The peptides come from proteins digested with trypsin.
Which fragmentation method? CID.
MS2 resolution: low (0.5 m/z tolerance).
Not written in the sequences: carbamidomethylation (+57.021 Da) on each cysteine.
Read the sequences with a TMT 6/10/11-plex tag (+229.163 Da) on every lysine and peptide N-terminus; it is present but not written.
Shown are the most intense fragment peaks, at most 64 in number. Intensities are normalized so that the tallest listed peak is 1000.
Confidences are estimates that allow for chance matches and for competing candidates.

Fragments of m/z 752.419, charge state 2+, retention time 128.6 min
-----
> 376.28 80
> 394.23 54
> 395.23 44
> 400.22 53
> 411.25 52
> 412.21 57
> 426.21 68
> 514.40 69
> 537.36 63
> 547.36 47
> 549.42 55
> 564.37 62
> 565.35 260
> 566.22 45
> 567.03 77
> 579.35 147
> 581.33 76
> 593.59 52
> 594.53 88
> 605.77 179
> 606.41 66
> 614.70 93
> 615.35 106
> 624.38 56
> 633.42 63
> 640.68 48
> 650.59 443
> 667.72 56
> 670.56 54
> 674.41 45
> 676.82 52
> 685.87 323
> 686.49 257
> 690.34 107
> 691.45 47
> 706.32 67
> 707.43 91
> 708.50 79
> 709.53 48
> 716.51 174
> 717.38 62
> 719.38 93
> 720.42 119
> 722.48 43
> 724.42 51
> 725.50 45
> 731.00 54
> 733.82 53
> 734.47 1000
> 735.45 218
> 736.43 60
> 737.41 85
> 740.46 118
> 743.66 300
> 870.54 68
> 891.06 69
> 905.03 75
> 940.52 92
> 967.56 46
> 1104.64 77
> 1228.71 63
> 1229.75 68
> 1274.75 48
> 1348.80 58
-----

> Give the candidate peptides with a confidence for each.
GLHLNMSFISR (prob. 98%)

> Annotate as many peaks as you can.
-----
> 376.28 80 ?
> 394.23 54 ?
> 395.23 44 ?
> 400.22 53 b2
> 411.25 52 ?
> 412.21 57 ?
> 426.21 68 ?
> 514.40 69 ?
> 537.36 63 b3
> 547.36 47 ?
> 549.42 55 ?
> 564.37 62 ?
> 565.35 260 b8^2
> 566.22 45 ?
> 567.03 77 ?
> 579.35 147 ?
> 581.33 76 ?
> 593.59 52 ?
> 594.53 88 ?
> 605.77 179 ?
> 606.41 66 ?
> 614.70 93 ?
> 615.35 106 ?
> 624.38 56 ?
> 633.42 63 ?
> 640.68 48 ?
> 650.59 443 b4
> 667.72 56 ?
> 670.56 54 ?
> 674.41 45 ?
> 676.82 52 ?
> 685.87 323 ?
> 686.49 257 ?
> 690.34 107 ?
> 691.45 47 ?
> 706.32 67 ?
> 707.43 91 ?
> 708.50 79 ?
> 709.53 48 ?
> 716.51 174 ?
> 717.38 62 ?
> 719.38 93 ?
> 720.42 119 ?
> 722.48 43 y6-H2O
> 724.42 51 ?
> 725.50 45 ?
> 731.00 54 ?
> 733.82 53 ?
> 734.47 1000 ?
> 735.45 218 ?
> 736.43 60 ?
> 737.41 85 ?
> 740.46 118 y6
> 743.66 300 precursor-H2O^2
> 870.54 68 ?
> 891.06 69 ?
> 905.03 75 ?
> 940.52 92 ?
> 967.56 46 y8
> 1104.64 77 y9
> 1228.71 63 ?
> 1229.75 68 ?
> 1274.75 48 ?
> 1348.80 58 ?
-----

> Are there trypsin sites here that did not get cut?
Zero missed sites.